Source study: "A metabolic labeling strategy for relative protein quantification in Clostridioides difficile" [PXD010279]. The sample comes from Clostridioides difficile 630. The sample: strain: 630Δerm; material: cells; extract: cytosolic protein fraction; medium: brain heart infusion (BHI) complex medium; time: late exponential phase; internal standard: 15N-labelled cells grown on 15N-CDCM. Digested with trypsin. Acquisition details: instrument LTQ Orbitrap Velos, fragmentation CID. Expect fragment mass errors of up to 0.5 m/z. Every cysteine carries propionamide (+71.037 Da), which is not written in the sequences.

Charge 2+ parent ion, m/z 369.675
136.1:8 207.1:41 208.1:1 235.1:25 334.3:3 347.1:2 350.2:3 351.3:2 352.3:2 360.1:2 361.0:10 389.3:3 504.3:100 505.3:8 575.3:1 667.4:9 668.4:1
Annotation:
- 504.3: y(5)
- 207.1: a(2)
- 235.1: b(2)
- 361.0: precursor-H2O^2
- 667.4: y(6)
- 136.1: immonium Y
- 505.3: y(5) 13C
- 389.3: y(4)
- 334.3: y(6)^2
- 350.2: b(3)
- 575.3: b(6)-NH3
- 668.4: y(6) 13C
Candidate sequences: {"AYDNGAK": "high, 98%"}
Molecular formula: C31H47N9O12; Calculated monoisotopic mass: 737.3344 Da; Share of listed intensity explained: 96%; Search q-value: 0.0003; Taxon: Clostridioides difficile